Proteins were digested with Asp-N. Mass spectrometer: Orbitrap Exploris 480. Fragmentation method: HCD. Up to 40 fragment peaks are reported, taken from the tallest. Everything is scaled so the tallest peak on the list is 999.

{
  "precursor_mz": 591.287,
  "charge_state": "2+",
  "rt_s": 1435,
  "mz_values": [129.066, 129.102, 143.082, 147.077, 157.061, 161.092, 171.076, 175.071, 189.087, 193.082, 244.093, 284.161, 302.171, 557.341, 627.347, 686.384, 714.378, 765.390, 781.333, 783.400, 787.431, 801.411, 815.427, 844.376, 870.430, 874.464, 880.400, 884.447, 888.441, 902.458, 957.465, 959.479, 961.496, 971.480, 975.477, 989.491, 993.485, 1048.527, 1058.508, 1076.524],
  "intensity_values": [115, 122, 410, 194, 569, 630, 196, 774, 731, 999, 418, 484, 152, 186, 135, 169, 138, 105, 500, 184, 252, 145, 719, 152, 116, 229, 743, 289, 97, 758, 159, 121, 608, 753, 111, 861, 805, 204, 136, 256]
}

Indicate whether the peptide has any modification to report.
No, there is none to report.

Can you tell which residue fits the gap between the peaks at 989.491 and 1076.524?
The two peaks differ by 87.033; this matches serine (S), residue mass 87.032.

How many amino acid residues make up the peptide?
11 residues in total.

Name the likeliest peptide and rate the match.
STLVREESSSS (99%)

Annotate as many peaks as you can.
161.092 a2 | 171.076 b2-H2O | 175.071 y2-H2O | 189.087 b2 | 193.082 y2 | 284.161 b3-H2O | 302.171 b3 | 557.341 b5 | 686.384 b6 | 781.333 y7 | 787.431 a7 | 815.427 b7 | 874.464 a8 | 880.400 y8 | 884.447 b8-H2O | 902.458 b8 | 961.496 a9 | 971.480 b9-H2O | 975.477 y9-H2O | 989.491 b9 | 993.485 y9 | 1048.527 a10 | 1058.508 b10-H2O | 1076.524 b10

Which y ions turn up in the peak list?
y2, y7, y8 and y9.

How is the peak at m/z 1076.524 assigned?
At m/z 1076.524: b10, corresponding to the first 10 residues (STLVREESSS), charge 1+.